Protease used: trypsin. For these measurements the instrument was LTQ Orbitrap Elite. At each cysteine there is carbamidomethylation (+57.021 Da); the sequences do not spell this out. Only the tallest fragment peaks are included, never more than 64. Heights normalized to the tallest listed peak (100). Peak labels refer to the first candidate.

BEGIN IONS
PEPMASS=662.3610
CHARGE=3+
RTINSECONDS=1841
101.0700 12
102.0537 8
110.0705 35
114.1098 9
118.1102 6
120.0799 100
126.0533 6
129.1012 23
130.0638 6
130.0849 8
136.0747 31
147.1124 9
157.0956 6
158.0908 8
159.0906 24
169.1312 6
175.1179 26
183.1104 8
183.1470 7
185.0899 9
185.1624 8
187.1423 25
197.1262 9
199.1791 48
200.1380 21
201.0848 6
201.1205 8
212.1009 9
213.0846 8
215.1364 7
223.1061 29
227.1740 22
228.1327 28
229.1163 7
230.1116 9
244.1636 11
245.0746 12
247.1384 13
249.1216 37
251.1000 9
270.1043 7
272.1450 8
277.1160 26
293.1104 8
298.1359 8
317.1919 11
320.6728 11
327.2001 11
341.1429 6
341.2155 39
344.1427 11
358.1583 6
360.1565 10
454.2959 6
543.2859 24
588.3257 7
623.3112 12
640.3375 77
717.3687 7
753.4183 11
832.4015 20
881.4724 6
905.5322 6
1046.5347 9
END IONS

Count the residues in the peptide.
Number of residues: 18.

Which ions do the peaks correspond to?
[(101.0700, "Q immonium"), (102.0537, "E immonium"), (136.0747, "Y immonium"), (158.0908, "y1-NH3"), (175.1179, "y1"), (199.1791, "a2"), (227.1740, "b2"), (272.1450, "y5^2"), (298.1359, "internal PEA"), (317.1919, "y3"), (320.6728, "y6^2"), (327.2001, "internal NIV"), (341.2155, "b3"), (454.2959, "b4"), (543.2859, "y5"), (623.3112, "y6-NH3"), (640.3375, "y6"), (753.4183, "y7"), (881.4724, "y8")]

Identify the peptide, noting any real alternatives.
LINIVYEGTTQLPPEAAR (prob. 0.99)